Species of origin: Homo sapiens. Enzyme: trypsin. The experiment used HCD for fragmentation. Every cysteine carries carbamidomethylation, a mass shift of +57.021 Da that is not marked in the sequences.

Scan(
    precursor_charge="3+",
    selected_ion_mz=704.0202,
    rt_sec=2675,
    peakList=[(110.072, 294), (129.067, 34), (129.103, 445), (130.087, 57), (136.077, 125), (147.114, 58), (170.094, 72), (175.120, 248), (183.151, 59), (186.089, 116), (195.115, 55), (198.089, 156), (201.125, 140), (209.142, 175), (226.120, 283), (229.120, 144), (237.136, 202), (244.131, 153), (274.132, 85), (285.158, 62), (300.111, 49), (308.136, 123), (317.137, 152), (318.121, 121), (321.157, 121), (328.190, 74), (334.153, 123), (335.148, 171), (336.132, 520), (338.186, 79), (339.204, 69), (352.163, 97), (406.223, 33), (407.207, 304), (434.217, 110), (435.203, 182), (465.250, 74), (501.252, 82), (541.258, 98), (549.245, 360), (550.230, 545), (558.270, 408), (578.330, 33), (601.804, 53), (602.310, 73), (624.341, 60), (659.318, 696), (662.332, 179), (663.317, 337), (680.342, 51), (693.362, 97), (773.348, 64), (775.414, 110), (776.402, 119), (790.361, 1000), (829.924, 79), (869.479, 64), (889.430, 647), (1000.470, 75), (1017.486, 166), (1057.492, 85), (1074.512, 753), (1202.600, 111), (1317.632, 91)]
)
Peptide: QSHVDLLDKGQVMTGYYR
How sure: high, 99%
Mods: none
Share of listed intensity explained: 78%
Bonds covered: 13 of 17
Protein's organism: Homo sapiens
Neutral mass: 2109.039 Da
Peak identities:
175.120: y1
338.186: y2
501.252: y3
558.270: y4
659.318: y5
790.361: y6
889.430: y7
1017.486: y8
1074.512: y9
1202.600: y10
601.804: y10^2
1317.632: y11
829.924: y14^2
680.342: b6
321.157: y2-NH3
1000.470: y8-NH3
1057.492: y9-NH3
198.089: b2-H2O
335.148: b3-H2O
336.132: b3-NH3
434.217: b4-H2O
435.203: b4-NH3
549.245: b5-H2O
550.230: b5-NH3
662.332: b6-H2O
663.317: b6-NH3
775.414: b7-H2O
776.402: b7-NH3
602.310: b11-H2O^2
186.089: internal-GQ
201.125: internal-DL-CO
209.142: internal-HV-CO
229.120: internal-DL
237.136: internal-HV
244.131: internal-DK
285.158: internal-GQV
328.190: internal-VDL
352.163: internal-HVD
465.250: internal-HVDL
110.072: imm(H)
136.077: imm(Y)